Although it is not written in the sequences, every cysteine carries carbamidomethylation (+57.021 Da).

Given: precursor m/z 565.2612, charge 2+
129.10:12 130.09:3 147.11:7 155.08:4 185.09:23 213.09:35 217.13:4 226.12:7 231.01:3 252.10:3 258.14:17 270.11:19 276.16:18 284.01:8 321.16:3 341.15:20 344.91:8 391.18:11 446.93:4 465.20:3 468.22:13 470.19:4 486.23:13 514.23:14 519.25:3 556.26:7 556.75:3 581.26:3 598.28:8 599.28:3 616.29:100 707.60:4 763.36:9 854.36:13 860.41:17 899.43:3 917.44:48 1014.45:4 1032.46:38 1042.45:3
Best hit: PDGPFPQDEK (99%)
Calculated monoisotopic mass: 1128.5088 Da; Explained intensity: 89%; Cleavages seen: 9 of 9; Protein: Coiled-coil domain-containing protein 134 (CCDC134, Q9H6E4); Position in protein: 91-100; Organism: Homo sapiens; Measured neutral mass: 1128.508 Da; Order not fixed by the main ion series: none
Explained peaks: y_1 = 147.11, y_2 = 276.16, y_3 = 391.18, y_4 = 519.25, y_5 = 616.29, y_6 = 763.36, y_7 = 860.41, y_8 = 917.44, y_9 = 1032.46, b_2 = 213.09, b_3 = 270.11, b_5 = 514.23, b_8 = 854.36, y_1-H2O = 129.10, y_1-NH3 = 130.09, y_2-H2O = 258.14, y_5-H2O = 598.28, y_8-H2O = 899.43, y_9-H2O = 1014.45, b_3-H2O = 252.10, a_2 = 185.09, a_5 = 486.23, parent-H2O++ = 556.26, parent-NH3++ = 556.75, int GP = 155.08, int PQ = 226.12, int PQD = 341.15, int PQDE = 470.19

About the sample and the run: The sample under study is from Homo sapiens. The technique used to fragment the peptides was HCD.